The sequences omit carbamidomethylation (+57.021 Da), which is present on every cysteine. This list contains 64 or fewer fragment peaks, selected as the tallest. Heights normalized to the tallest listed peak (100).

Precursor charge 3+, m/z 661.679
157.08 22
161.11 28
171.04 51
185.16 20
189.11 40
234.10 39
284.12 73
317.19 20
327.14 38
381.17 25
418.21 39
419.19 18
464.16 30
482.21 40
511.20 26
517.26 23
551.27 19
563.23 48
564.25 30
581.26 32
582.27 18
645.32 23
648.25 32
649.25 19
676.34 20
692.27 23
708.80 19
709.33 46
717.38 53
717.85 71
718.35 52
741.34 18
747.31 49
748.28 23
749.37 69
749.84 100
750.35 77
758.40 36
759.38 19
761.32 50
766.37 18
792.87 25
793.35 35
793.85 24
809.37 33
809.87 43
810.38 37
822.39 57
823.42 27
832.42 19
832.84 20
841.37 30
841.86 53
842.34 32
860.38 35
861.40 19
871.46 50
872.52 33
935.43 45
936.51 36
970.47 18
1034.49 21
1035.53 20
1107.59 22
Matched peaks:
ion	m/z
y2+ +SK	234.10
y3+ +M[Oxidation]	381.17
y4+ +T	482.21
y5+ +V	581.26
y6+ +Q	709.33
y7+ +L	822.39
y8+ +I	935.43
y9+ +V	1034.49
y13++	749.84
y15++ +PS	841.86
b2+ +ST	189.11
y15-H2O++	832.42
b2-H2O+	171.04
b3-H2O+	284.12
a2+	161.11
y14++ or b15-H2O++	792.87
y7+ isotope	823.42
Interpretation: STLPSPNDHVILQVTM[Oxidation]SK (99%)
Monoisotopic mass: 1982.0143 Da; Intensity explained: 32%; Bonds covered: 11 of 17; Protein: Extracellular solute-binding protein, family 3 (Tery_1998, Q113S7); Organism: Trichodesmium erythraeum

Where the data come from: organism=Trichodesmium erythraeum IMS101. Recorded for this sample: strain: IMS101. Digestion protease: trypsin. Tandem mass spectra were obtained on Orbitrap Fusion. The fragment scans are low resolution (about ±0.5 m/z).